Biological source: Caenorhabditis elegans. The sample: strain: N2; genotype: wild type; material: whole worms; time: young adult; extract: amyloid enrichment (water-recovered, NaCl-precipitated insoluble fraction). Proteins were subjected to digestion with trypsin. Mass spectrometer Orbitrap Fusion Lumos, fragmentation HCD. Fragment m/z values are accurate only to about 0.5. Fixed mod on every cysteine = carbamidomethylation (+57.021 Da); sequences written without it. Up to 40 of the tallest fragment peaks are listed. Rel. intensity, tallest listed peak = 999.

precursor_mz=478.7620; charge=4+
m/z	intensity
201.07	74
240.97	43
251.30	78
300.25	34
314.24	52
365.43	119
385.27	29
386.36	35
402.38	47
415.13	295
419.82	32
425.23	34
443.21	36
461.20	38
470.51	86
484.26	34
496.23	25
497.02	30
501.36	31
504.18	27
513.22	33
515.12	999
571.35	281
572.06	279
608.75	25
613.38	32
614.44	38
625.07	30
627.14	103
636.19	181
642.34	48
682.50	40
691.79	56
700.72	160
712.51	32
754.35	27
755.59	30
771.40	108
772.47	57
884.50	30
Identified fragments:
- 501.36: y4
- 365.43: y6++
- 415.13: y7++
- 515.12: y9++
- 571.35: y10++
- 636.19: y11++
- 700.72: y12++
- 385.27: b4
- 513.22: b5
- 642.34: b6
- 771.40: b7
- 386.36: b7++
- 884.50: b8
- 613.38: y5-NH3
- 712.51: y6-NH3
- 470.51: y8-H2O++
- 627.14: y11-H2O++
- 754.35: b7-NH3
- 772.47: b7 13C
ID: AKNAQEELAEVVEGLRR
Confidence in the match: 0.99
Modified residues: none
Theoretical neutral mass: 1911.0174 Da
Precursor mass error: +0.8 ppm
Intensity explained: 71%
Cleavages seen: 8 of 16
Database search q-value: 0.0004
Protein: Myosin-4 (unc-54, P02566)
Position in protein: 1493-1509